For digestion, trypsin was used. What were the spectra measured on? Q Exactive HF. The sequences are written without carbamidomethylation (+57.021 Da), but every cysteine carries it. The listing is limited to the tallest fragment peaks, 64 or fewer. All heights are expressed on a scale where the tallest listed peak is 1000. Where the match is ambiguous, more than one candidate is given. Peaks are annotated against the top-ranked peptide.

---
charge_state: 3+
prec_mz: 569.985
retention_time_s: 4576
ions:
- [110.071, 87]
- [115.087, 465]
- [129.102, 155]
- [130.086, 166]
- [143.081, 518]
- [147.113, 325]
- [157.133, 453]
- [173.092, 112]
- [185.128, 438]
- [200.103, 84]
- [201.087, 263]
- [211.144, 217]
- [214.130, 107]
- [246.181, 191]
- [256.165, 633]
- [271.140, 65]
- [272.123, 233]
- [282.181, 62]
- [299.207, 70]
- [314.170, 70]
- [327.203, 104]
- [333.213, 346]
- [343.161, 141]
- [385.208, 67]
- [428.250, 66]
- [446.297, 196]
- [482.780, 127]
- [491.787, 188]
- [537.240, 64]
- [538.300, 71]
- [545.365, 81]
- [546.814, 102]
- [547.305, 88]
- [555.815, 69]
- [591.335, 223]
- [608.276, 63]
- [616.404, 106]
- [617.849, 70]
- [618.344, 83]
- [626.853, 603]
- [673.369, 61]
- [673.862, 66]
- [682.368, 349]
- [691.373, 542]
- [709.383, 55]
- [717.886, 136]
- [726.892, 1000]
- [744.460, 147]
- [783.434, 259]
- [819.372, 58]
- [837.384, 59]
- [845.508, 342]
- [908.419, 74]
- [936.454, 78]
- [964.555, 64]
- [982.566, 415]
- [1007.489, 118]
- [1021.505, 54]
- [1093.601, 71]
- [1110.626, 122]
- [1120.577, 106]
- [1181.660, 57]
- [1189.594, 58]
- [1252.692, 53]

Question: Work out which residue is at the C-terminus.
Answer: Lysine, K.

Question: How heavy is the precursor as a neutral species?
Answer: The calculation (m/z − 1.00728) × 3 returns 1706.933 Da.

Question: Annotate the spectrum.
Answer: y1 at 147.113, y2 at 246.181, y3 at 333.213, y4 at 446.297, y5 at 545.365, y6 at 616.404, y7 at 744.460, y8 at 845.508, y9 at 982.566, y9++ at 491.787, y10 at 1110.626, y10++ at 555.815, y11 at 1181.660, y11++ at 591.335, y12 at 1252.692, y12++ at 626.853, y13++ at 691.373, y14++ at 726.892, y15++ at 783.434, b2 at 143.081, b3 at 256.165, b4 at 327.203, y1-H2O at 129.102, y1-NH3 at 130.086, y9-H2O at 964.555, y9-H2O++ at 482.780, y10-NH3 at 1093.601, y10-H2O++ at 546.814, y10-NH3++ at 547.305, y12-H2O++ at 617.849, y12-NH3++ at 618.344, y13-H2O++ at 682.368, y14-H2O++ at 717.886, a2 at 115.087, a4 at 299.207, internal AL-CO at 157.133, internal AE-CO at 173.092, internal AL at 185.128, internal AQ at 200.103, internal AE at 201.087, internal AAQ at 271.140, internal AEA at 272.123, internal LAE at 314.170, internal AEAA at 343.161, internal ALAE at 385.208, immonium H at 110.071

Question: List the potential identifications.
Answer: {"AALAEAAQHTQAVLSVK": 0.99}